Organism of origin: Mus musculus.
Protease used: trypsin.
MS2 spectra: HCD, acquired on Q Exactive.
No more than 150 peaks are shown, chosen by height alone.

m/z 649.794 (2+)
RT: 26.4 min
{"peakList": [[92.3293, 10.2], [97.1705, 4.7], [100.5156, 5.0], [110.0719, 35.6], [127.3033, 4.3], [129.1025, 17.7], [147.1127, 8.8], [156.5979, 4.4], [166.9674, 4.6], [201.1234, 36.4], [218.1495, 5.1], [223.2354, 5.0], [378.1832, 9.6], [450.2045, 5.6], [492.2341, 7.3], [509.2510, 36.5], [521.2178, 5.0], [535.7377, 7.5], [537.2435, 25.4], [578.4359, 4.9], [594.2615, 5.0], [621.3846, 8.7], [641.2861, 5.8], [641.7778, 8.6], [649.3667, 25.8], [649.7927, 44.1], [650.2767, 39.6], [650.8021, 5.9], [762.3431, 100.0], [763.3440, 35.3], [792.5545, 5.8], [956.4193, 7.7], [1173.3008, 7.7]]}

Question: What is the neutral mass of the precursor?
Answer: 1297.573 Da, from (m/z − 1.00728) × 2.

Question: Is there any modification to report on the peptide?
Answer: Yep: carbamidomethylation on C10.

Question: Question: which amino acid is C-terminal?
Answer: The residue is lysine (K).

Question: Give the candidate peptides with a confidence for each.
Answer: DINGHPASEC[+57.0215]AK - near certain, 99%

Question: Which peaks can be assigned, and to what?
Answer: 147.1127 -> y1 | 218.1495 -> y2 | 378.1832 -> y3 | 594.2615 -> y5 | 762.3431 -> y7 | 450.2045 -> y8 2+ | 956.4193 -> y9 | 535.7377 -> y10 2+ | 537.2435 -> b5 | 129.1025 -> y1-H2O | 201.1234 -> a2 | 641.2861 -> p-NH3 2+ | 649.7927 -> p 2+ | 110.0719 -> imm H | 763.3440 -> y7 isotope

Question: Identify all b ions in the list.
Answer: b5.